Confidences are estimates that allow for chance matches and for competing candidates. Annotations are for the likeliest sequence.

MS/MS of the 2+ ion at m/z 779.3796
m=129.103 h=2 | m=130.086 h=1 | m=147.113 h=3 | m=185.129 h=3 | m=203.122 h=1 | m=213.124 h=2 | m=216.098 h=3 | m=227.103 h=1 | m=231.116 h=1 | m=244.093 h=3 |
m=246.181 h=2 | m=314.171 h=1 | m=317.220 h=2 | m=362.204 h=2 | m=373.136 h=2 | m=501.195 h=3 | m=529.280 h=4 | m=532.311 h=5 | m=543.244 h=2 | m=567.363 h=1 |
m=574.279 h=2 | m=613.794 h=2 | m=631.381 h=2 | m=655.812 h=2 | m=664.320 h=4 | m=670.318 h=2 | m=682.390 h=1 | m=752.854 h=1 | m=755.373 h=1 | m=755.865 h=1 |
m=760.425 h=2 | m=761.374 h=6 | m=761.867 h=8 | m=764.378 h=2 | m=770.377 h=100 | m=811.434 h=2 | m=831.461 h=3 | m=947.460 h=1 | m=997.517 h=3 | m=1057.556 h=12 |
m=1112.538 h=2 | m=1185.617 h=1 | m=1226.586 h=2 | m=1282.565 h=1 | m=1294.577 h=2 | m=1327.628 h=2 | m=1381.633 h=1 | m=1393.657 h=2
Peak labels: 147.113 = y1, 362.204 = y3, 532.311 = y5, 631.381 = y6, 760.425 = y7, 831.461 = y8, 1057.556 = y10, 529.280 = y10^2+, 1185.617 = y11, 244.093 = b2, 373.136 = b3, 501.195 = b4, 129.103 = y1-H2O, 130.086 = y1-NH3, 216.098 = a2, 770.377 = precursor-H2O^2+, 227.103 = PE internal
Proposed peptides:
- NEEQPEAEVGISQK (probable)
Modified residues: none | Chemical formula: C64H104N18O27 | Error: +8.2 ppm | Matched intensity: 69% | Cleavages seen: 9 of 13 | Source protein: Ankyrin repeat and MYND domain-containing protein 2 (ANKMY2, Q8IV38) | Precursor neutral mass: 1556.745 Da

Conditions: Sample species: Homo sapiens. MS/MS fragmentation: HCD.